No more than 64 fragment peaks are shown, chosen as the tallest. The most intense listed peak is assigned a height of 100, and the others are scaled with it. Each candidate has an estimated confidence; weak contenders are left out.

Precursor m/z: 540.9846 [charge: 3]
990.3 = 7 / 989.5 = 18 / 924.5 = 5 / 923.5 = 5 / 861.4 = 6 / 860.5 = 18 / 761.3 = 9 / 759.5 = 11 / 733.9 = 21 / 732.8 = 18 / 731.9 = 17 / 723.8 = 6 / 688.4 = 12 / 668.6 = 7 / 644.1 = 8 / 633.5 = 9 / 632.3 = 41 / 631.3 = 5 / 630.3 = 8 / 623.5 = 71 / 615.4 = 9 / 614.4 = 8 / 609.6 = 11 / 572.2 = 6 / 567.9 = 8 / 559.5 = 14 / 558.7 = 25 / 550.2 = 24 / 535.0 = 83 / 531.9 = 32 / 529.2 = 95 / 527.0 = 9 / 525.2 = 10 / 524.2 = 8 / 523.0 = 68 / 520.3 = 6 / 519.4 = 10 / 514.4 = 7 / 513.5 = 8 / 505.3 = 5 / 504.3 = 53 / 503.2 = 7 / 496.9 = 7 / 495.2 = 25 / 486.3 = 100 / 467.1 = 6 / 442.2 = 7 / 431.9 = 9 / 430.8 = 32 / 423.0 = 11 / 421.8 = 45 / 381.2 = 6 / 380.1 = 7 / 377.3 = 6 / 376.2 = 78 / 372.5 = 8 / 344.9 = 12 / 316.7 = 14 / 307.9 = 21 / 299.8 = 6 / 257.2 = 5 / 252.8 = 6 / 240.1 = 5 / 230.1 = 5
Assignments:
- 376.2: y1
- 504.3: y2
- 632.3: y3
- 316.7: y3^2
- 761.3: y4
- 442.2: b2
- 688.4: b4
- 759.5: b5
- 380.1: b5^2
- 860.5: b6
- 430.8: b6^2
- 989.5: b7
- 495.2: b7^2
- 623.5: b9^2
- 531.9: y7-H2O^2
- 421.8: b6-H2O^2
- 550.2: b8-H2O^2
- 486.3: b7-H2O^2 or y2-H2O
- 614.4: b9-H2O^2 or y3-H2O
- 535.0: parent-H2O^3
- 377.3: y1 M+1
- 505.3: y2 M+1
- 633.5: y3 M+1
- 861.4: b6 M+1
- 990.3: b7 M+1
ID: (tmt)-VLVM(ox)ATEQQK(tmt)
P(correct): 0.99
Alternative assignments: none in contention
Elemental formula: C65[13C]8H127N15[15N]2O21S
Precursor error: -0.2 ppm
Bonds covered: 7 of 9
Protein match: T-complex protein 1 subunit theta (CCT8, P47079)
Residues: 84-93
Taxon: Saccharomyces cerevisiae
Neutral mass: 1619.932 Da
Residues whose order the peaks leave open: V1-L2, V3-M4

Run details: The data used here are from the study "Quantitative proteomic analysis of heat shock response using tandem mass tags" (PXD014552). Species of origin: Saccharomyces cerevisiae. Low-resolution MS/MS; allow 0.5 m/z on fragment masses.